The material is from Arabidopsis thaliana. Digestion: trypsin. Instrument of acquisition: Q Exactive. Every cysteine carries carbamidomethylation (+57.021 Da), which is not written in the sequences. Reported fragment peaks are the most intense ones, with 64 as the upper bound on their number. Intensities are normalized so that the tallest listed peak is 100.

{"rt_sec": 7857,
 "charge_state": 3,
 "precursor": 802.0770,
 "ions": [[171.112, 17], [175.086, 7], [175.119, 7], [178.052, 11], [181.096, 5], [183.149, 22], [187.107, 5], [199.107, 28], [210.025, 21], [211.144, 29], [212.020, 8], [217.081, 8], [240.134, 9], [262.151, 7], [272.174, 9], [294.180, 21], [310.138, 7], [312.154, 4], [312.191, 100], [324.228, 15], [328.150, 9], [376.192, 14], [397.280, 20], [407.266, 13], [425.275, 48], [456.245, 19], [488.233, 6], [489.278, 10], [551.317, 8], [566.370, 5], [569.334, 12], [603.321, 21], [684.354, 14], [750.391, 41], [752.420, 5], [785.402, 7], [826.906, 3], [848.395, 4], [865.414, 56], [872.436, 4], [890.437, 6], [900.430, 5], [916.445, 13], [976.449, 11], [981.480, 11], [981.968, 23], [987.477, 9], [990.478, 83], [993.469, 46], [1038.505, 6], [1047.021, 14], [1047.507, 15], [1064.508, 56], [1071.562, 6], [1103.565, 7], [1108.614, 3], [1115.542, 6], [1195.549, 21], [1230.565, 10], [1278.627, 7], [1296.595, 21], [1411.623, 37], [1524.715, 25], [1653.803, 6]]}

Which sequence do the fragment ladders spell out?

The neutral mass calculated from the precursor m/z 802.0770 and charge 3+ is 2403.209 Da.

Here is the y series, read from the C-terminus and starting from water plus a proton (19.018):
y1 175.119: +156.101 = R
y2 262.151: +87.032 = S
y3 376.192: +114.041 = N
y4 489.278: +113.086 = L/I
y5 603.321: +114.043 = N
y6 750.391: +147.070 = F
y7 865.414: +115.023 = D
y8 993.469: +128.055 = Q
y9 1064.508: +71.039 = A
y10 1195.549: +131.041 = M
y11 1296.595: +101.046 = T
y12 1411.623: +115.028 = D
y13 1524.715: +113.092 = L/I
The last y ion falls 879.50 short of MH+, which corresponds to an unread stretch

b ladder (N-terminus first), start = proton (1.007):
b2 199.107: +198.100 = a gap, perhaps P + T
b3 312.191: +113.084 = L/I
b4 425.275: +113.084 = L/I
b? 752.420: +327.145 = an unread stretch
b? 1108.614: +356.194 = an unread stretch

b 752.420 plus y 1524.715 differs from the neutral mass plus two protons by 128.09 = K

From these steps alone: {198.100}LL{327.145}KLDTMAQDFNLNSR. L = Leu or Ile.

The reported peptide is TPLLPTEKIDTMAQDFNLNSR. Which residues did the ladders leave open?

The gap of 198.100 is TP, calculated 198.100.
The gap of 327.145 is PTE, calculated 327.143.
Calculated mass 2403.210 Da; observed 2403.209 Da.

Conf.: secure, 99%
Identified fragments:
175.12  y1
262.15  y2
376.19  y3
489.28  y4
603.32  y5
750.39  y6
865.41  y7
993.47  y8
1064.51  y9
1195.55  y10
1296.60  y11
1411.62  y12
1524.72  y13
826.91  y14^2
990.48  y17^2
1047.02  y18^2
1103.57  y19^2
199.11  b2
312.19  b3
425.28  b4
752.42  b7
1108.61  b10
1115.54  b20^2
848.40  y7-NH3
976.45  y8-NH3
488.23  y8-H2O^2
981.48  y17-H2O^2
981.97  y17-NH3^2
1038.51  y18-NH3^2
181.10  b2-H2O
294.18  b3-H2O
407.27  b4-H2O
171.11  a2
397.28  a4
183.15  internal PL-CO
211.14  internal PL
217.08  internal DT
310.14  internal PTE-H2O
324.23  internal PLL
328.15  internal PTE
456.25  internal PTEK
684.35  internal PTEKID